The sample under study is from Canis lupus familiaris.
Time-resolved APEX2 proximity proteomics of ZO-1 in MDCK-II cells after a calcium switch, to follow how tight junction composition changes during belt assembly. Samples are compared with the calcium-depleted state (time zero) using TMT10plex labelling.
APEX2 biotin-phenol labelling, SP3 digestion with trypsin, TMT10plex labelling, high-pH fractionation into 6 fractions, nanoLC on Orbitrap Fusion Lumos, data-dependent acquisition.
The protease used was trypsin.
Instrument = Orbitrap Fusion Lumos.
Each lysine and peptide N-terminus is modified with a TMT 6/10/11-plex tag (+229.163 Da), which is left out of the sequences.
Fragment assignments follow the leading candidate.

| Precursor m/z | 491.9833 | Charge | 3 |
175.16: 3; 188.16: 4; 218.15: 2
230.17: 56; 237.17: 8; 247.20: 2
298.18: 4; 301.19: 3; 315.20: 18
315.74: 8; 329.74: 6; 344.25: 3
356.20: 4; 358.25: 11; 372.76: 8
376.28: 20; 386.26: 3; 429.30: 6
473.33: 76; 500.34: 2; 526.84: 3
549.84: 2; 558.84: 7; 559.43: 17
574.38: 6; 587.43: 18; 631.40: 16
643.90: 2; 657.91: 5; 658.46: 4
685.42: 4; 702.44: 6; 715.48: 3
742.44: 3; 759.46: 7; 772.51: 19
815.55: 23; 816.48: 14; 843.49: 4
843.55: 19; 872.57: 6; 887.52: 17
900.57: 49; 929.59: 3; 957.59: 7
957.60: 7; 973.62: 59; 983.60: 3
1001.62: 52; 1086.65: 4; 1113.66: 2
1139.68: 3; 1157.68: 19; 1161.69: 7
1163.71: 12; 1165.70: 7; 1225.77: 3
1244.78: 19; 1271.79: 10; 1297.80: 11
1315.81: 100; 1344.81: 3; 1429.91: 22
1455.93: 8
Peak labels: 376.28 -> y1 +K, 473.33 -> y2 +P, 237.17 -> y2^2+, 574.38 -> y3 +T, 631.40 -> y4 +G, 702.44 -> y5 +A, 759.46 -> y6 +G, 816.48 -> y7 +G, 887.52 -> y8 +A, 587.43 -> b1 +K, 658.46 -> b2 +A, 329.74 -> b2^2+, 715.48 -> b3 +G, 358.25 -> b3^2+, 772.51 -> b4 +G, 843.55 -> b5 +A, 900.57 -> b6 +G, 1001.62 -> b7 +T, 549.84 -> b8^2+ +P, 983.60 -> b7-H2O, 559.43 -> a1, 815.55 -> a5, 872.57 -> a6, 973.62 -> a7, 230.17 -> tag ion
ID: KAGGAGTPK (0.99)
Modified residues: only the fixed ones
Theoretical neutral mass: 1472.9283 Da
Precursor error: -0.2 ppm
Intensity explained: 60%
Cleavages seen: 8 of 8
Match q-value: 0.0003
Precursor neutral mass: 1472.928 Da
Residues whose order the peaks leave open: none